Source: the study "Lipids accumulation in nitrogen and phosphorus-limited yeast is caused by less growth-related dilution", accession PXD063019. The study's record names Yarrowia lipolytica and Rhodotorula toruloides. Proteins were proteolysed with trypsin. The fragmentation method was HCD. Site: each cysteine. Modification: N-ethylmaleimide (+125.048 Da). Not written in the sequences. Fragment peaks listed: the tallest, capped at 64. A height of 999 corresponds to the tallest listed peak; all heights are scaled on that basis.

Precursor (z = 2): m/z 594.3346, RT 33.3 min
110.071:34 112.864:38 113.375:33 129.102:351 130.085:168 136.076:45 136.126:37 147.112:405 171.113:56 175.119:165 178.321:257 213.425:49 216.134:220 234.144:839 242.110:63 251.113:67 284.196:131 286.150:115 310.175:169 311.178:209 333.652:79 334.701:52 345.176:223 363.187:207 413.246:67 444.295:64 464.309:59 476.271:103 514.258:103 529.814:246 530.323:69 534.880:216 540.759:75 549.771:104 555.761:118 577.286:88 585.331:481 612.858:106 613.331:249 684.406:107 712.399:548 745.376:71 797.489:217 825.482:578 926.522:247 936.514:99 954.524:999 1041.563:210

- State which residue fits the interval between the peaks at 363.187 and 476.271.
  The interval measures 113.084 and matches leucine or isoleucine (L/I), residue mass 113.084.

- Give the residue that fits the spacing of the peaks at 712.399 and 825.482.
  Spacing 113.083 -> leucine or isoleucine (L/I), residue mass 113.084.

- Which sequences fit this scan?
  EREVVVLESK, very strong

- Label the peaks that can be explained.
  129.102: y1-H2O; 130.085: y1-NH3; 147.112: y1; 216.134: y2-H2O; 234.144: y2; 286.150: b2; 345.176: y3-H2O; 363.187: y3; 413.246: b7++; 476.271: y4; 514.258: b4; 529.814: y9++; 585.331: precursor-H2O++; 613.331: b5; 684.406: a6; 712.399: b6; 797.489: a7; 825.482: b7; 936.514: b8-H2O; 954.524: b8; 1041.563: b9

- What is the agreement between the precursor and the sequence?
  Theoretical m/z 594.3352; mass error -0.9 ppm.

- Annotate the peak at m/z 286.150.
  m/z 286.150 = b2; the first 2 residues (ER), charge 1+.

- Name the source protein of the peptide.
  C2H2 finger and ankyrin domain protein (Rt10032_c21g6502, A0A511KRD9, Rhodotorula toruloides), residues 293 to 302; number of other genes with the same peptide: 2.

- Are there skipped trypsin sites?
  Cleavage did not occur after R2; the total is 1.